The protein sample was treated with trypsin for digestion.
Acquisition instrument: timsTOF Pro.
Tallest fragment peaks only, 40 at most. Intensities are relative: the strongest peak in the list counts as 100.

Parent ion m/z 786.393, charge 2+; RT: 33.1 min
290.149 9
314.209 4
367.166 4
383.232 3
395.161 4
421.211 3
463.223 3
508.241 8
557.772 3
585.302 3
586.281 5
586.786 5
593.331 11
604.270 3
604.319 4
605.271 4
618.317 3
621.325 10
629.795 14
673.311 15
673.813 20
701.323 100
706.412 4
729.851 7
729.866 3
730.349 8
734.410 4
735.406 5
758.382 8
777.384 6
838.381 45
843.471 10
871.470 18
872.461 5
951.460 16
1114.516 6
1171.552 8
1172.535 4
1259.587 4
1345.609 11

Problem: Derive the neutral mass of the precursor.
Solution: Mass (neutral) 1570.771 Da, computed as (m/z − 1.00728) × 2.

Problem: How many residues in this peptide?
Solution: It has 14 residues.

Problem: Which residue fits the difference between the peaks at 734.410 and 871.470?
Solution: Spacing 137.060 -> histidine (H), residue mass 137.059.

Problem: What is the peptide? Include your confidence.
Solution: ILSSGYIHPAQDDR, probability 99%

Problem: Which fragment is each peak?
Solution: 290.149 [y2], 604.270 [y5], 701.323 [y6], 838.381 [y7], 951.460 [y8], 557.772 [y9 2+], 1171.552 [y10], 586.281 [y10 2+], 629.795 [y11 2+], 1345.609 [y12], 673.311 [y12 2+], 729.851 [y13 2+], 314.209 [b3], 621.325 [b6], 734.410 [b7], 871.470 [b8], 383.232 [b4-H2O], 593.331 [a6], 706.412 [a7], 843.471 [a8], 777.384 [precursor-H2O 2+], 421.211 [internal-SGYI], 586.786 [y10 2+ isotope], 673.813 [y12 2+ isotope], 730.349 [y13 2+ isotope]